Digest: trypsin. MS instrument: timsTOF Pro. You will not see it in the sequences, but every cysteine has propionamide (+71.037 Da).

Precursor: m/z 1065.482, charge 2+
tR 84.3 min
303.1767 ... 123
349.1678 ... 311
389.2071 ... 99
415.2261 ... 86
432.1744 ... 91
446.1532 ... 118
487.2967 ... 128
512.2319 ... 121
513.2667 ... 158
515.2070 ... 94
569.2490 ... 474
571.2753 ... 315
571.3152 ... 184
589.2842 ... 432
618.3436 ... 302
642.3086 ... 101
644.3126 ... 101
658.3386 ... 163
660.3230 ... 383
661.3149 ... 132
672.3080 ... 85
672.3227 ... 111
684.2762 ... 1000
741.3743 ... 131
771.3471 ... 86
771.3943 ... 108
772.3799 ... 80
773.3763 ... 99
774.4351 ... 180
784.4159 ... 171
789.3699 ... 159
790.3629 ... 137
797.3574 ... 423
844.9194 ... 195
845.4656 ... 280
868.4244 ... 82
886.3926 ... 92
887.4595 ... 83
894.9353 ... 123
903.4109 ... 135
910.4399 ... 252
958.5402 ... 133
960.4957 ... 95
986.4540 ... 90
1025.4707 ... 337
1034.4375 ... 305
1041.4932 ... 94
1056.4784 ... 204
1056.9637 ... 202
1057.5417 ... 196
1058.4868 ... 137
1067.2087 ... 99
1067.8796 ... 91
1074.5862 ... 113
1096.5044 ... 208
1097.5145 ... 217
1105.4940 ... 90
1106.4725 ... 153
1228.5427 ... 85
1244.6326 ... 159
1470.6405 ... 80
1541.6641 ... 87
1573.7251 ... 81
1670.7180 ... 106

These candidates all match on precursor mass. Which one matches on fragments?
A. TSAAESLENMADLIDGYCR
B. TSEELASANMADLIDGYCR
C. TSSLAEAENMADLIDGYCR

C; TSSLAEAENMADLIDGYCR. Matched fragment ions of the b and y series: 15 for A, 12 for B and 19 for C.

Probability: 99%
Marked peaks: y2 349.1678; b4 389.2071; y3 512.2319; y4 569.2490; b6-H2O 571.2753; b6 589.2842; b7-H2O 642.3086; b7 660.3230; y5 684.2762; y13^2+ 771.3471; b8 789.3699; y6 797.3574; b9-NH3 886.3926; b9 903.4109; y7 910.4399; y8 1025.4707; b10 1034.4375; p-H2O^2+ 1056.4784; p-NH3^2+ 1056.9637; y9 1096.5044; y9 iso1 1097.5145; b11 1105.4940; y12 1470.6405; y13 1541.6641; y14 1670.7180
Apparently also in the isolation window: VIESTQDLGNDLAGVMALQR/2 at m/z 1065.55, with y2 303.1767; y4 487.2967; y5 618.3436; b6 658.3386; y7 774.4351; y8 845.4656